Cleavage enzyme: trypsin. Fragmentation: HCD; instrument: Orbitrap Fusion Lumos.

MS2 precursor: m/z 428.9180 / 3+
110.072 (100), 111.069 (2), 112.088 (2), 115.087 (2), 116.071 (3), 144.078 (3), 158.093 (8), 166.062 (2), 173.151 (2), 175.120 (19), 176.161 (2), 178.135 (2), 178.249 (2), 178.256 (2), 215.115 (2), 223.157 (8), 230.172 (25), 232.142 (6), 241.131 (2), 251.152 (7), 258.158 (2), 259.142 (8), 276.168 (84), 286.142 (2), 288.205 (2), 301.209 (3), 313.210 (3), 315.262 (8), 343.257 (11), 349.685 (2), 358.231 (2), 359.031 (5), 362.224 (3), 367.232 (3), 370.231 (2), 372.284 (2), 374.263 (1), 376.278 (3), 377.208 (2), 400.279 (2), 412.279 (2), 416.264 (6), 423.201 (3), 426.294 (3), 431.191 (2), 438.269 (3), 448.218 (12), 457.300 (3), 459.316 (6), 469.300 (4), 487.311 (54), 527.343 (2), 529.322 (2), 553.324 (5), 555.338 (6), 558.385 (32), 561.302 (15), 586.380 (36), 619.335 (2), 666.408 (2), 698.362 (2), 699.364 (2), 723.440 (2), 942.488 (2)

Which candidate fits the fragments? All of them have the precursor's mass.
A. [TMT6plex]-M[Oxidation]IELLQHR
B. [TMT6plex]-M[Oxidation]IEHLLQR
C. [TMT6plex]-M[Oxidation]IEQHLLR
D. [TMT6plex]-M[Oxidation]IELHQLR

[TMT6plex]-M[Oxidation]IELHQLR, listed as D. Number of matched b and y ions: 5 for A, 5 for B, 5 for C and 7 for D.

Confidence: 99%
Ion assignments: 110.072 (Imm-H), 230.172 (whole tag), 175.120 (y1), 158.093 (y1-NH3), 416.264 (y3), 555.338 (b3-CH4SO), 553.324 (y4), 426.294 (b2-CH4SO), 288.205 (y2), 377.208 (b1), 112.088 (Imm-R-NH3), 666.408 (y5), 619.335 (b3)